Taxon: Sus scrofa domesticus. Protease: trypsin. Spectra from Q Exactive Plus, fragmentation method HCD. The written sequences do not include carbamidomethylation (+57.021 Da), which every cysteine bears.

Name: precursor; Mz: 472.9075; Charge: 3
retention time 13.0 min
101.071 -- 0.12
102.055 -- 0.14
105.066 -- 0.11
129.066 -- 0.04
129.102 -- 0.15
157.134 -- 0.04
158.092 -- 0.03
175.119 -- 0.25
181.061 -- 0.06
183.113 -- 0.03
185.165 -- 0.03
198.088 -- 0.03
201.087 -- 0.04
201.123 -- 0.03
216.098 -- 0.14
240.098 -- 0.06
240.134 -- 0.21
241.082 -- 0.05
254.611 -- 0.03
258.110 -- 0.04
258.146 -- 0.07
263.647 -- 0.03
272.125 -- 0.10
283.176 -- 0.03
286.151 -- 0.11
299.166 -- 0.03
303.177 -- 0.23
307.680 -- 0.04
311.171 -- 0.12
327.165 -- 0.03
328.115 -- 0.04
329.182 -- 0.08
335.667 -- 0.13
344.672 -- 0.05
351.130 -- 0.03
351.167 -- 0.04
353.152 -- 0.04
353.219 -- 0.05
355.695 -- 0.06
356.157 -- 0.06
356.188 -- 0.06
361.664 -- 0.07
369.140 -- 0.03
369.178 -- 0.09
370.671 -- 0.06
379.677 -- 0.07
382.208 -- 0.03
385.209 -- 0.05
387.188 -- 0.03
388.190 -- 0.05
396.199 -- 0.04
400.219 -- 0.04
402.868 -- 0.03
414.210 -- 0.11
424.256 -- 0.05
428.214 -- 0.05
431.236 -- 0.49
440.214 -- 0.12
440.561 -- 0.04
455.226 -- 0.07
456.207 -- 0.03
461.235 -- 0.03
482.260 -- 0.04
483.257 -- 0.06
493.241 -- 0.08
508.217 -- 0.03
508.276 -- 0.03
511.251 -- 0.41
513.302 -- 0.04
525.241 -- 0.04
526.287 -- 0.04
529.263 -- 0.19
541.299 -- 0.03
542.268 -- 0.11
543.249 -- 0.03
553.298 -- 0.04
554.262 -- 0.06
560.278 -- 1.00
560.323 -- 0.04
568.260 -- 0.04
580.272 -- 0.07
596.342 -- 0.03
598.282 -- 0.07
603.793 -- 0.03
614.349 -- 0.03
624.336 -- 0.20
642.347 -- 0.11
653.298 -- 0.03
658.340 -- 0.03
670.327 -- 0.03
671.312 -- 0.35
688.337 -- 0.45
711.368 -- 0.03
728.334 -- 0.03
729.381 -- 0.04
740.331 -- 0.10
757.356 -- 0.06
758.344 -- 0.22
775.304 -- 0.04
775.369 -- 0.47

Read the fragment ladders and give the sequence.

Precursor: m/z 472.9075; charge: 3+; neutral mass: 1415.701 Da.

The y ions, taken from the C-terminus, build up from water plus a proton (19.018):
y1 175.119: +156.101 = R
y2 303.177: +128.058 = Q
y3 431.236: +128.059 = Q
y4 560.278: +129.042 = E
y5 688.337: +128.059 = Q
y6 775.369: +87.032 = S
How far from the last y ion to MH+? 641.34 = an unassigned stretch

In the b series, reading runs from the N-terminus and begins at a proton (1.007):
b2 258.146: +257.139 = possibly E + K, or R + T
b3 387.188: +129.042 = E
b5 529.263: +142.075 = tentatively A + A
b6 642.347: +113.084 = L/I
b7 729.381: +87.034 = S

So far the sequence reads {257.139}E{142.075}LSQEQQR, with masses in place of the unread parts. Mass does not tell L from I, so L stands for either.

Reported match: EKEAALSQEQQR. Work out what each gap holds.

257.139: EK, 257.138 by calculation
142.075: AA, 142.074 by calculation
Peptide mass: 1415.700 Da (calculated).

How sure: 0.99
Ion assignments: 175.12 = y1, 303.18 = y2, 431.24 = y3, 560.28 = y4, 688.34 = y5, 344.67 = y5++, 775.37 = y6, 388.19 = y6++, 258.15 = b2, 387.19 = b3, 529.26 = b5, 642.35 = b6, 729.38 = b7, 158.09 = y1-NH3, 286.15 = y2-NH3, 414.21 = y3-NH3, 542.27 = y4-H2O, 543.25 = y4-NH3, 670.33 = y5-H2O, 671.31 = y5-NH3, 335.67 = y5-H2O++, 757.36 = y6-H2O, 758.34 = y6-NH3, 379.68 = y6-NH3++, 240.13 = b2-H2O, 369.18 = b3-H2O, 440.21 = b4-H2O, 511.25 = b5-H2O, 624.34 = b6-H2O, 711.37 = b7-H2O, 356.19 = b7-H2O++, 102.06 = a1, 614.35 = a6, 183.11 = int LS-H2O, 198.09 = int SQ-H2O, 201.09 = int EA, 201.12 = int LS, 216.10 = int SQ, 240.10 = int QE-H2O, 258.11 = int QE, 272.13 = int EAA, 311.17 = int KEA-H2O, 329.18 = int KEA, 385.21 = int EAAL, 400.22 = int KEAA, 101.07 = immonium Q